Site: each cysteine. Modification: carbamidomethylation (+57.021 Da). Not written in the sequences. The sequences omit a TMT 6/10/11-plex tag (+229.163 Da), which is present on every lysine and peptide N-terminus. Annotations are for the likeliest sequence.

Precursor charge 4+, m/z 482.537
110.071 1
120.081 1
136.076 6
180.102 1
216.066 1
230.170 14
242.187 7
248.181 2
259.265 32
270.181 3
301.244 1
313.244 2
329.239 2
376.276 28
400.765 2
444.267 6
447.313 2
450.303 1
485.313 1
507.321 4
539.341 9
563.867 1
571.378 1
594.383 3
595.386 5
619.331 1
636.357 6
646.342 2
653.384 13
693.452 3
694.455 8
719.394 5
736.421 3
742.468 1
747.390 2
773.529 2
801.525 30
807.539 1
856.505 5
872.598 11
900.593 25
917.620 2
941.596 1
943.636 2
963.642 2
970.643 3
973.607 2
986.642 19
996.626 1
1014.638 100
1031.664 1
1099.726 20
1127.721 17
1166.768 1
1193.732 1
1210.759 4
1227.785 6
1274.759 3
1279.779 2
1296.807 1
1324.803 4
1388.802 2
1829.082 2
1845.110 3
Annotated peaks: 376.276 [y(1)+] | 539.341 [y(2)+] | 653.384 [y(3)+] | 329.239 [b(1)+] | 444.267 [b(2)+] | 801.525 [b(3)+] | 900.593 [b(4)+] | 1014.638 [b(5)+] | 1127.721 [b(6)+] | 1274.759 [b(7)+] | 1388.802 [b(8)+] | 636.357 [y(3)-NH3+] | 736.421 [y(4)-CH4SO+] | 996.626 [b(5)-H2O+] | 1210.759 [b(7)-CH4SO+] | 1324.803 [b(8)-CH4SO+] | 301.244 [a(1)+] | 773.529 [a(3)+] | 872.598 [a(4)+] | 986.642 [a(5)+] | 1099.726 [a(6)+] | 571.378 [internal KVN] | 136.076 [immonium Y] | 230.170 [cleaved tag]
Candidate sequences:
* VDKVNIM[Oxidation]NYK	confident, 99%
Molecular formula: C78[13C]12H150N17[15N]3O23S
Theoretical neutral mass: 1926.1217 Da
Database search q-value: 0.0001
Organism: Bacillus subtilis
Precursor neutral mass: 1926.119 Da

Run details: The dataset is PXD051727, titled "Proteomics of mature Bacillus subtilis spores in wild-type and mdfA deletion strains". In terms of species, the sample is from Bacillus subtilis PY79. Recorded for this sample: strain: PY79; material: mature spores; extract: high pH reversed-phase peptide fraction; fraction: 6. Enzymatic digestion was performed using trypsin. Spectra from Orbitrap Fusion.